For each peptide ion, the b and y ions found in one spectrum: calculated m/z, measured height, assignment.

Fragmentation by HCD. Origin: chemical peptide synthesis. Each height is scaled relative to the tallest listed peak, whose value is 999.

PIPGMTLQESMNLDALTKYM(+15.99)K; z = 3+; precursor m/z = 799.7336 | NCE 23
147.113 10 y1
211.144 233 b2
294.148 11 y2
435.741 12 y7^2
457.212 22 y3
549.797 7 y9^2
686.354 35 y5
710.391 7 b7
715.855 12 y12^2
780.376 17 y13^2
799.438 999 y6
844.405 41 y14^2
870.475 18 y7
900.947 24 y15^2
951.471 28 y16^2
970.995 10 b18^2
985.502 43 y8
1016.991 13 y17^2
1045.502 38 y18^2
1094.028 787 y19^2
1212.629 10 y10
1559.744 9 y13

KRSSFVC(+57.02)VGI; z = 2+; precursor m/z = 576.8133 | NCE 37
132.102 399 y1
189.123 629 y2
285.203 66 b2
288.192 93 y3
303.672 63 b5^2
353.206 274 b6^2
433.221 357 b7^2
459.267 50 b4
482.755 59 b8^2
606.336 452 b5
705.404 999 b6
865.435 504 b7
964.503 141 b8
1021.525 311 b9

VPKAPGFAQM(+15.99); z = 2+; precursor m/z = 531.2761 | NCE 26
166.053 404 y1
197.128 67 b2
294.112 118 y2
325.223 71 b3
349.205 5 b7^2
365.149 96 y3
384.724 18 b8^2
396.261 197 b4
433.215 5 y8^2
448.753 87 b9^2
481.742 999 y9^2
493.313 15 b5
512.217 12 y4
550.335 14 b6
569.239 13 y5
666.292 155 y6
697.403 72 b7
737.329 56 y7
768.440 103 b8
865.424 77 y8
896.499 141 b9
962.476 62 y9

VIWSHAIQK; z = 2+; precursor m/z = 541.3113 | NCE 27
147.113 113 y1
213.160 251 b2
275.171 61 y2
298.679 28 y5^2
342.195 10 y6^2
388.255 33 y3
399.239 41 b3
435.235 675 y7^2
459.293 71 y4
486.271 20 b4
491.777 268 y8^2
596.352 152 y5
623.330 14 b5
683.383 317 y6
694.367 62 b6
807.451 95 b7
869.463 999 y7
935.510 83 b8
982.547 40 y8

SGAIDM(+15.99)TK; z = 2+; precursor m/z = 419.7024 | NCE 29
145.061 844 b2
147.113 93 y1
216.098 425 b3
248.160 149 y2
312.157 130 y5^2
329.182 15 b4
347.676 29 y6^2
395.196 184 y3
510.223 999 y4
623.307 715 y5
694.344 351 y6
751.365 232 y7

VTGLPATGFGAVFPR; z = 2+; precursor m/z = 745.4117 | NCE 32
175.119 11 y1
201.123 97 b2
258.145 171 b3
272.172 50 y2
371.229 39 b4
397.221 2 y7^2
419.240 40 y3
518.309 22 y4
539.319 2 b6
560.301 179 y11^2
589.346 18 y5
616.843 10 y12^2
646.367 81 y6
793.436 42 y7
850.457 134 y8
951.505 168 y9
1022.542 86 y10
1119.595 999 y11
1232.679 5 y12
1289.700 52 y13

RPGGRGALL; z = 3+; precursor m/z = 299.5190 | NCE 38
132.102 999 y1
262.656 819 b5^2
291.167 675 b6^2
326.686 217 b7^2
368.204 449 b4
652.364 126 b7

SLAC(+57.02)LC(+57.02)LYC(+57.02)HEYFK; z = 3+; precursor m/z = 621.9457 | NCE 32
147.113 260 y1
201.123 999 b2
272.160 137 b3
294.181 266 y2
432.191 22 b4
442.192 23 y6^2
457.245 189 y3
523.724 64 y7^2
580.266 86 y8^2
586.287 144 y4
660.281 381 y9^2
716.823 373 y10^2
723.346 197 y5
796.838 318 y11^2
832.357 615 y12^2
883.377 299 y6
888.899 10 y13^2
1046.440 494 y7
1141.484 19 b9
1159.524 317 y8
1319.555 355 y9
1432.639 138 y10

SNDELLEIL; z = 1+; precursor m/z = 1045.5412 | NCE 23
132.102 10 y1
245.186 25 y2
317.109 18 b3
374.229 15 y3
446.152 83 b4
487.313 62 y4
559.236 318 b5
600.397 36 y5
672.320 406 b6
801.362 999 b7
914.447 915 b8

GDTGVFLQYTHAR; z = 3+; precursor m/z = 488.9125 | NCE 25
173.056 132 b2
175.119 53 y1
192.111 9 y3^2
242.635 9 y4^2
246.156 44 y2
274.103 72 b3
324.167 45 y5^2
331.125 38 b4
383.215 91 y3
388.196 105 y6^2
430.193 58 b5
444.738 254 y7^2
484.263 166 y4
518.272 999 y8^2
567.806 297 y9^2
596.317 626 y10^2
646.841 454 y11^2
647.326 624 y5
775.385 315 y6
818.404 16 b8
888.469 100 y7
1035.537 47 y8

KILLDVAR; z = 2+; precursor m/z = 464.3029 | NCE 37
175.119 432 y1
242.186 92 b2
246.156 80 y2
287.171 1 y5^2
343.713 1 y6^2
345.224 885 y3
355.270 38 b3
460.251 235 y4
468.354 4 b4
573.336 351 y5
583.381 4 b5
682.450 2 b6
686.420 999 y6
753.487 1 b7
799.504 373 y7

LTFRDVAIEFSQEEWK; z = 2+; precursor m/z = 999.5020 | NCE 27
147.113 150 y1
333.192 906 y2
462.235 237 y3
591.277 89 y4
633.336 110 b5
719.336 91 y5
732.404 157 b6
768.888 156 b13^2
803.441 130 b7
806.368 274 y6
916.525 708 b8
926.449 135 b15^2
953.436 351 y7
1045.568 624 b9
1082.479 419 y8
1192.636 402 b10
1279.668 125 b11
1407.727 145 b12
1536.769 378 b13
1665.812 999 b14
1851.891 137 b15